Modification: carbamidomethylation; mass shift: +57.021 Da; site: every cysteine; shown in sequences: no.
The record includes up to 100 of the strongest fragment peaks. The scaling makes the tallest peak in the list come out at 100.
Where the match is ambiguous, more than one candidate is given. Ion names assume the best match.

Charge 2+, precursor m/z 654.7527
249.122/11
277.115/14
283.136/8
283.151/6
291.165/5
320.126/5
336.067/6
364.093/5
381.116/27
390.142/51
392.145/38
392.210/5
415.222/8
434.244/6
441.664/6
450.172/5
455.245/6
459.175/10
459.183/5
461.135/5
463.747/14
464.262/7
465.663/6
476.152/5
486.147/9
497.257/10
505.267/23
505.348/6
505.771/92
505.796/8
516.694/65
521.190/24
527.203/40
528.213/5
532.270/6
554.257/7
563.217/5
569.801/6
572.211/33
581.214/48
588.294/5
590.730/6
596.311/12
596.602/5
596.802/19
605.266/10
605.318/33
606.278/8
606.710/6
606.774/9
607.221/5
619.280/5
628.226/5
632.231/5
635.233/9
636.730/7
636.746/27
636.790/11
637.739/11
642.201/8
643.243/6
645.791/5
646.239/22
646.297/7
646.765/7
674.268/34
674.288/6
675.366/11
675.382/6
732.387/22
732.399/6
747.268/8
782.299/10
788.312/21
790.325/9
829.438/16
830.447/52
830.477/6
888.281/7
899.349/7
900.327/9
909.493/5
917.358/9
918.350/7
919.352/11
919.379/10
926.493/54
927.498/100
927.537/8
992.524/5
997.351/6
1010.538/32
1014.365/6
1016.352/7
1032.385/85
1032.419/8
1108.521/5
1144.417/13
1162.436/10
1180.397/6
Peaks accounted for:
249.122: a2
277.115: b2
390.142: y2
392.145: b3
450.172: y6-H2O^2+
459.183: y6^2+
516.694: y7^2+
521.190: b4
527.203: y3
572.211: y8-H2O^2+
581.214: y8^2+
635.233: b5
646.239: parent-NH3^2+
674.268: y4
782.299: b6
788.312: y5
899.349: y6-H2O
900.327: y6-NH3
917.358: y6
919.352: b7
1014.365: y7-H2O
1032.385: y7
1144.417: y8-NH3
What it could be:
1. FEDENFHY[Phospho]K | 99%
PTMs: phosphorylation on Y8
Formula: C57H74N13O21P
Error: +3.7 ppm
Matched intensity: 37%
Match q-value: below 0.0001
Protein match: Peptidyl-prolyl cis-trans isomerase D (PPID, Q08752)
Position in protein: 103-111
Species: Homo sapiens
Order not shown by the fragments: Y8-K9

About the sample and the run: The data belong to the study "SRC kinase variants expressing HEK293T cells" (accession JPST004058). The sample originates from Homo sapiens. Sample details: strain: HEK293T; material: cell lysate; extract: TiO2 phosphopeptide enrichment. Protease used: trypsin.